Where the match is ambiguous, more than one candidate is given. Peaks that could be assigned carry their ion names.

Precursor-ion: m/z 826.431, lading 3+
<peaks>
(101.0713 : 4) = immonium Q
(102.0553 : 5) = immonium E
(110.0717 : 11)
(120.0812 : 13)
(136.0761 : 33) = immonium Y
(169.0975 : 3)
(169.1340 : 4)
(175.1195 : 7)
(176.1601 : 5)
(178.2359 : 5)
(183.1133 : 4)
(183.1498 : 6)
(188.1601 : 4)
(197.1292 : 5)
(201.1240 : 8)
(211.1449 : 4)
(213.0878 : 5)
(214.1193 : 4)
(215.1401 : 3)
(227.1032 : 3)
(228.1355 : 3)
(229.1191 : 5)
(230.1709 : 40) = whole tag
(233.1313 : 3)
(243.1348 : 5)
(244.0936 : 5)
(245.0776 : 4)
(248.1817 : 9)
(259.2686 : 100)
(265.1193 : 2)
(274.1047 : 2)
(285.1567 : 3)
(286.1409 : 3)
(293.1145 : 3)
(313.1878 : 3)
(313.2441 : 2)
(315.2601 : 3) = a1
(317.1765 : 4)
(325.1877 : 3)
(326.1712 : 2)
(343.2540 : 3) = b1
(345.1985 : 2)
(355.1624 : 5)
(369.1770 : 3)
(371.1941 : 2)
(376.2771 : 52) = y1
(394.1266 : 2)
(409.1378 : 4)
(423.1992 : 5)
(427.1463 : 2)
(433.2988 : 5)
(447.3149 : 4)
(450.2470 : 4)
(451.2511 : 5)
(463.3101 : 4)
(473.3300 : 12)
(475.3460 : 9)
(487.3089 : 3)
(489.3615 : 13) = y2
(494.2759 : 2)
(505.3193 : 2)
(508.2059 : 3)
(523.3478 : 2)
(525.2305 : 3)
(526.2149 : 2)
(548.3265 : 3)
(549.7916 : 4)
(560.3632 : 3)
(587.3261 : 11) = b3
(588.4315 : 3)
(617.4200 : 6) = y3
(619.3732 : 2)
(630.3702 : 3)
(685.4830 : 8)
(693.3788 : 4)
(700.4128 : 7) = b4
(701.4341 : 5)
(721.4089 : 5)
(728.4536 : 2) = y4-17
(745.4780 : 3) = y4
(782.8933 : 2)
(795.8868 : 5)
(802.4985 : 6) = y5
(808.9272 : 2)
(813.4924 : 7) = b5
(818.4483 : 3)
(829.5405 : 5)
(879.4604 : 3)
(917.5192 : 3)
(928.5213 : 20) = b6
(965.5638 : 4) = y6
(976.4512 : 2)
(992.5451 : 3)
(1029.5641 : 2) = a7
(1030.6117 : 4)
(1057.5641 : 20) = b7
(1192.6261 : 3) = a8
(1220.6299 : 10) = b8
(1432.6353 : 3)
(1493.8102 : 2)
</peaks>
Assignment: [+229.1629]-LEDILDEYYEYGQQIK[+229.1629]
Est. probability: 99%
Close rivals: none in contention
Modifications: a TMT 6/10/11-plex tag on the N-terminus and a TMT 6/10/11-plex tag on K16
Formula: C108[13C]8H175N21[15N]2O36
Matched intensity: 38%
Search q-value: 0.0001
Protein: Adenylosuccinate synthetase (purA, P29726)
Protein positions: 182-197
Organism: Bacillus subtilis
Precursor neutral mass: 2476.271 Da
Order not fixed by the main ion series: E2-D3, Y9-E10

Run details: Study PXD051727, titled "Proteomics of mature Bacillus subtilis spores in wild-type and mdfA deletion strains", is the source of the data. Sample species: Bacillus subtilis PY79. Conditions of this sample: strain: PY79; material: mature spores; extract: high pH reversed-phase peptide fraction; fraction: 3. Proteins were subjected to digestion with trypsin. The instrument in this experiment was Orbitrap Fusion.